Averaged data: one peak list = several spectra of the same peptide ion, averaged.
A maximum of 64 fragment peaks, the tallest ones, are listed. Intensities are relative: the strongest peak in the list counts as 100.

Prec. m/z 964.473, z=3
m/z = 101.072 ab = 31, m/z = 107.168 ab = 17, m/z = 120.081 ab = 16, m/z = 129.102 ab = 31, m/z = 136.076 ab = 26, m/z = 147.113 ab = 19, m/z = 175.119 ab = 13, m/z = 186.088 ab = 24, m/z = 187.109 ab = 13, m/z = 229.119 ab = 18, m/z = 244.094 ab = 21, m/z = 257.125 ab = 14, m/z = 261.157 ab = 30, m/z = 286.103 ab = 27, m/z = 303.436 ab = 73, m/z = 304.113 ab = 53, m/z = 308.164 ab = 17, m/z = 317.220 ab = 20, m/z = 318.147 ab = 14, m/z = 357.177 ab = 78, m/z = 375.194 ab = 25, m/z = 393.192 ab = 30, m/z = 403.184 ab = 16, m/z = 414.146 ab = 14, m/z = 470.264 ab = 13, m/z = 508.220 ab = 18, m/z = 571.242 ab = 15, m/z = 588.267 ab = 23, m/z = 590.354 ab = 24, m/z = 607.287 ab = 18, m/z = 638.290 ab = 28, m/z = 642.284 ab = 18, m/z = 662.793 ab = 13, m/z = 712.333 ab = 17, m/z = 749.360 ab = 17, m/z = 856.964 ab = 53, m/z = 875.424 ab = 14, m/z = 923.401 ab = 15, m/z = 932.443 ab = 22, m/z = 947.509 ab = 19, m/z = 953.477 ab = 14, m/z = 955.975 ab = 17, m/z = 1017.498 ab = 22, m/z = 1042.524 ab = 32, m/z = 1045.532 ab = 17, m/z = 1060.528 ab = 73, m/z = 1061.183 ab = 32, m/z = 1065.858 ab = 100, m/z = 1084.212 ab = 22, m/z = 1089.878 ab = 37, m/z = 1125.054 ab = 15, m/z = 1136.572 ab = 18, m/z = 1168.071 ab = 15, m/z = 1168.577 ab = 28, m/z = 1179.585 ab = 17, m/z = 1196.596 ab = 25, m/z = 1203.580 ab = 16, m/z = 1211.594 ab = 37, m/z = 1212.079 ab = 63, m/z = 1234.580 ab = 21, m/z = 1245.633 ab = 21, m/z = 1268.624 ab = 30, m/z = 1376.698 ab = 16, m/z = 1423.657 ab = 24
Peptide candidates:
1. IDQLSSDVQTLNAKVDQLSNDVN[Deamidated]AM[Oxidation]R [90%]
Modifications: deamidation on N23 and oxidation on M25 | Formula: C118H199N35O47S | Calculated monoisotopic mass: 2890.3978 Da | Share of listed intensity explained: 26% | Cleavages seen: 11 of 25 | Order taken from the database: I1-D2, S6-V8, T10-L18, S19-D21, A24-M25
Fragment annotation: 175.119 -> y1, 393.192 -> y3, 508.220 -> y4, 607.287 -> y5, 923.401 -> y8, 953.477 -> y17++, 1017.498 -> y18++, 1168.071 -> y21++, 1211.594 -> y22++, 229.119 -> b2, 357.177 -> b3, 470.264 -> b4, 1179.585 -> y22-CH4SO++, 101.072 -> imm. Q, 1168.577 -> y21++ isotope, 1212.079 -> y22++ isotope

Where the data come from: Derived from Escherichia coli. Fragment ions were generated by HCD.